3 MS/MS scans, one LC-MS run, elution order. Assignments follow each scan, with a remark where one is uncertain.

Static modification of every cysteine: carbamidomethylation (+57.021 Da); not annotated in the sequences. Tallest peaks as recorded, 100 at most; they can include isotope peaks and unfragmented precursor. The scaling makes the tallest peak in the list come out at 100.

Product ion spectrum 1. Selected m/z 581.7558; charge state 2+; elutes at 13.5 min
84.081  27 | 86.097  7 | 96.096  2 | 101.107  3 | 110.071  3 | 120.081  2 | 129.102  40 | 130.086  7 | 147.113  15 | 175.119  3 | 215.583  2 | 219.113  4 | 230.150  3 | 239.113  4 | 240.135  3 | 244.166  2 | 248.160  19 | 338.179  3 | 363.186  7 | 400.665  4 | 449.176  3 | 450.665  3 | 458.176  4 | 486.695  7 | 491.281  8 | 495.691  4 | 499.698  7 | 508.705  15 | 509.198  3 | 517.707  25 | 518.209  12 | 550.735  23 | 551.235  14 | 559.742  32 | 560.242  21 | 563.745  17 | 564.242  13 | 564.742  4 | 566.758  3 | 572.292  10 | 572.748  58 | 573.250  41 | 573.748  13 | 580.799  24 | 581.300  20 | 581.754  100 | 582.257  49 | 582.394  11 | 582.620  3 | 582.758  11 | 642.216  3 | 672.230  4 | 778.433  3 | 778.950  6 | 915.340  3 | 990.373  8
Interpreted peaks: no assignments
Call: none found
Observed mass: 1161.497 Da

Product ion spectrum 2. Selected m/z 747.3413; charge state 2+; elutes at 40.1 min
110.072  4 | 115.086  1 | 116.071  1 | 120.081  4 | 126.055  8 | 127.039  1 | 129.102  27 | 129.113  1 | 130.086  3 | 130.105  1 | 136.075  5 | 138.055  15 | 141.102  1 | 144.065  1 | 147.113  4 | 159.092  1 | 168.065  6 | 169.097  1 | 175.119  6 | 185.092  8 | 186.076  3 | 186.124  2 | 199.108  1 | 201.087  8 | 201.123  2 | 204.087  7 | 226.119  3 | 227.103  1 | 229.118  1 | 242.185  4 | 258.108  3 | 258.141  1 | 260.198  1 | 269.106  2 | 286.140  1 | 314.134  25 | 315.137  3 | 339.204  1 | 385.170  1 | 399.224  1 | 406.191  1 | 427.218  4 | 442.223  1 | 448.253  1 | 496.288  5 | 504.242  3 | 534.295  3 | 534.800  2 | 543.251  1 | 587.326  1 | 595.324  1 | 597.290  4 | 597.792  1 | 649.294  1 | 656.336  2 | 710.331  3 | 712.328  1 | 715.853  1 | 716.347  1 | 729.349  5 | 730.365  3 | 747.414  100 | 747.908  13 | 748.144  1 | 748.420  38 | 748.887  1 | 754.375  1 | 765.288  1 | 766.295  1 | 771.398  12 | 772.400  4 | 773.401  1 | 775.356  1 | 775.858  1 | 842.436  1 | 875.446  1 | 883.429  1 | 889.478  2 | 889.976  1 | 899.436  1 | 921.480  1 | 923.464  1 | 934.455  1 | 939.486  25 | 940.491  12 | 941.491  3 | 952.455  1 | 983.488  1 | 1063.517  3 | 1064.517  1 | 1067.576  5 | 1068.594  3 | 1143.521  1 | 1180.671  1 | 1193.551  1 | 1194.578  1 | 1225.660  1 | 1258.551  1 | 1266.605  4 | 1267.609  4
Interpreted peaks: no assignments
Call: no confident match
Observed mass: 1492.668 Da

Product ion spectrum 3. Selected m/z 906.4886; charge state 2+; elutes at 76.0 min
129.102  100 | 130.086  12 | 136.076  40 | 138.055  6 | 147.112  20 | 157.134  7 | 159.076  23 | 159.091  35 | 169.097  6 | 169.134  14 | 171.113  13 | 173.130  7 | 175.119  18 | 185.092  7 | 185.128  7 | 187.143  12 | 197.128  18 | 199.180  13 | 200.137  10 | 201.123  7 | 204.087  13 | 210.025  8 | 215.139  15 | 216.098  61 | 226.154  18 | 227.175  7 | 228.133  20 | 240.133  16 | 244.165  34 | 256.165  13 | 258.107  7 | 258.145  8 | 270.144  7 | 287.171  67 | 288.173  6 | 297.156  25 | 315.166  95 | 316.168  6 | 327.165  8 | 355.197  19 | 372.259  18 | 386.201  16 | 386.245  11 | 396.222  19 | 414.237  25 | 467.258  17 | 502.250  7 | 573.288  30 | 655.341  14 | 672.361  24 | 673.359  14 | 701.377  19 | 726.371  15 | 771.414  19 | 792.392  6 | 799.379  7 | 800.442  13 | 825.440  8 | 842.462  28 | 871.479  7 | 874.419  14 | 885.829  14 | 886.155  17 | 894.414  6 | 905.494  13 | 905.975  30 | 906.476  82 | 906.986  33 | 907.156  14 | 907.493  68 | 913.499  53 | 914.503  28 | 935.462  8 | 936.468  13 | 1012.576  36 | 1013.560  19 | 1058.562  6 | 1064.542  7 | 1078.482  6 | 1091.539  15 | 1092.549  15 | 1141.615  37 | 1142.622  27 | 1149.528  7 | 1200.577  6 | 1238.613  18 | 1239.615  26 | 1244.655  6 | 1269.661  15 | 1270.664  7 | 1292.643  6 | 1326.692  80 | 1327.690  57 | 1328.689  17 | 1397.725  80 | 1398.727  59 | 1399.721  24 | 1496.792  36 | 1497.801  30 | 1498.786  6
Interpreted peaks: no assignments
Call: no peptide assigned
Observed mass: 1810.963 Da
A peptide near this m/z would explain some peaks: SAGVVAGQEVAAVVAEEPK, 2+, precursor 905.98. Ions: 147.112: y1, 159.076: b2, 216.098: b3, 244.165: y2, 315.166: b4, 414.237: b5, 502.250: y4, 573.288: y5, 672.361: y6, 842.462: y8, 913.499: y9, 1141.615: y11, 1269.661: y12, 1326.692: y13, 1397.725: y14, 1496.792: y15

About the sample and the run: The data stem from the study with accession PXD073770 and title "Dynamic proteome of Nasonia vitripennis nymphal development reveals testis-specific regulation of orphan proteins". Organism: Nasonia vitripennis. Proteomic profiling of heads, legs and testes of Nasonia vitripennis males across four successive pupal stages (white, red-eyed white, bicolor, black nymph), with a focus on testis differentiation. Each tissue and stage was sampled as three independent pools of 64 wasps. The sample was digested using trypsin. Note that the instrument was Q Exactive HF.